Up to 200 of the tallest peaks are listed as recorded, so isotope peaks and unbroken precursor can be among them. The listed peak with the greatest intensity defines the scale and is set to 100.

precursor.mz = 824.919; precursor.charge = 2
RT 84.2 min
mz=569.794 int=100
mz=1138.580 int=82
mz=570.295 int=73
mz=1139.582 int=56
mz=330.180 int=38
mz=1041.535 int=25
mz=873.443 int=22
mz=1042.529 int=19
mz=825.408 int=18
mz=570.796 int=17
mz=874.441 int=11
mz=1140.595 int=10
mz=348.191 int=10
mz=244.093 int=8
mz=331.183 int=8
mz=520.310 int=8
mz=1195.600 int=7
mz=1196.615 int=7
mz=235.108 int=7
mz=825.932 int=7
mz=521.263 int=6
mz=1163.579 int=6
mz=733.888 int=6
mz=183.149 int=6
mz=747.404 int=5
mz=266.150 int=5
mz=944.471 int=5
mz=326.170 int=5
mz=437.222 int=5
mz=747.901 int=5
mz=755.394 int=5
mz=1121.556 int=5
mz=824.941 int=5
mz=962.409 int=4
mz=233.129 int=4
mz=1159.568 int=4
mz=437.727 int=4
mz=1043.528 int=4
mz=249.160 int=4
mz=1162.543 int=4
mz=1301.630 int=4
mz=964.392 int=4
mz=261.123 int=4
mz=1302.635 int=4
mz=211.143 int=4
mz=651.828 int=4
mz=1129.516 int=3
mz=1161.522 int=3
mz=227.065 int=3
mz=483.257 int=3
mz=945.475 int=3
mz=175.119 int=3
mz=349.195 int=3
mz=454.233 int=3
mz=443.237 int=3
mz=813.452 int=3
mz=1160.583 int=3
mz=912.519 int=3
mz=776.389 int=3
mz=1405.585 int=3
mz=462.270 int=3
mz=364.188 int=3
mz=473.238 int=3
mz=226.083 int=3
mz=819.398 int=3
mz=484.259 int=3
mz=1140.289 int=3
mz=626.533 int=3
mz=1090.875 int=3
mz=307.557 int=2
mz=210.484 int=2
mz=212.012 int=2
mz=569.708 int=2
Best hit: FSIYPPAPGQESSLR
Confidence: 99%
Other contenders: none found
Modifications: none; Intensity explained: 71%; Bond coverage: 9 of 14; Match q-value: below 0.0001; Protein match: Small ribosomal subunit protein uS11m (Mrps11, G3IHZ9); Protein's organism: Cricetulus griseus; Measured neutral mass: 1647.823 Da; Residues the ladder does not order: F1-S2, G9-E11, S12-L14
Explained peaks:
y1 175.119
internal-YP-CO 233.129
b2 235.108
internal-YP 261.123
internal-PPA 266.150
b3-H2O 330.180
b3-H2O isotope 331.183
b3 348.191
b3 isotope 349.195
y8++ 437.222
y8++ isotope 437.727
y4 462.270
y10++ 521.263
y11++ 569.794
y11++ isotope 570.295
y11++ 2nd isotope 570.796
b7 776.389
b8 873.443
b8 isotope 874.441
y9 944.471
y9 isotope 945.475
y10 1041.535
y11-NH3 1121.556
y11 1138.580
y11 isotope 1139.582
y11 2nd isotope 1140.595
y12 1301.630
y12 isotope 1302.635

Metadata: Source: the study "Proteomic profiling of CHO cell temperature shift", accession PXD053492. This one is from Cricetulus griseus. The sample: strain: CHO-K1 (monoclonal antibody producing); material: cells; medium: SFM-II; treatment: temperature shift to 31 °C. The protein sample was treated with trypsin for digestion. Fragment spectra were generated by HCD and measured on Orbitrap Eclipse.